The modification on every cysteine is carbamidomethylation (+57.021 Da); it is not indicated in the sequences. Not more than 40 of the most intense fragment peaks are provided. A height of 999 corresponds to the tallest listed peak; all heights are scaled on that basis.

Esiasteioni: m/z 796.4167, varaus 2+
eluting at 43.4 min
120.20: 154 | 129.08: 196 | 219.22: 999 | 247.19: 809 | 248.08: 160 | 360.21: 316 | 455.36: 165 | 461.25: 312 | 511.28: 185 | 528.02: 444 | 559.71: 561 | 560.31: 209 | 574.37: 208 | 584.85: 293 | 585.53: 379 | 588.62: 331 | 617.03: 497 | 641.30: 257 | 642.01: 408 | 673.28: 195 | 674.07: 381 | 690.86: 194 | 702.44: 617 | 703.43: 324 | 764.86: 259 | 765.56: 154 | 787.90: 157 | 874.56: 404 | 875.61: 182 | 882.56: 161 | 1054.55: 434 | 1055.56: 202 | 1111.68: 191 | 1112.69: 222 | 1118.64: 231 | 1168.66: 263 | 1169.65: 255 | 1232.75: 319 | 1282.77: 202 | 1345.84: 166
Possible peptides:
1. FVLGGPM[Oxidation]GDAGLTGRK - 99%
Modified residues: oxidation on M7
Calculated mass: 1590.8188 Da
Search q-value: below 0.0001
Source protein: S-adenosylmethionine synthase (metK, A0QWT3)
Matched peaks: y1-H2O (129.08), a2 (219.22), b2 (247.19), y3 or b3 (360.21), y4 (461.25), y10++ (511.28), y11++ (559.71), y5 (574.37), y12++ (588.62), y13++ (617.03), y14++ (673.28), y7 (702.44), y7 iso1 (703.43), y9 (874.56), y9 iso1 (875.61), y11 (1118.64), y13 (1232.75), y14 (1345.84)

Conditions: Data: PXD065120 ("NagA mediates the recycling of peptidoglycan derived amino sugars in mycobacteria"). Derived from Mycolicibacterium smegmatis. Experimental condition: material: whole cells; medium: Middlebrook 7H9; time: mid-exponential phase (OD600 0.8); genotype: wild type. Digested with trypsin. The instrument was Orbitrap Fusion. Expect fragment mass errors of up to 0.5 m/z.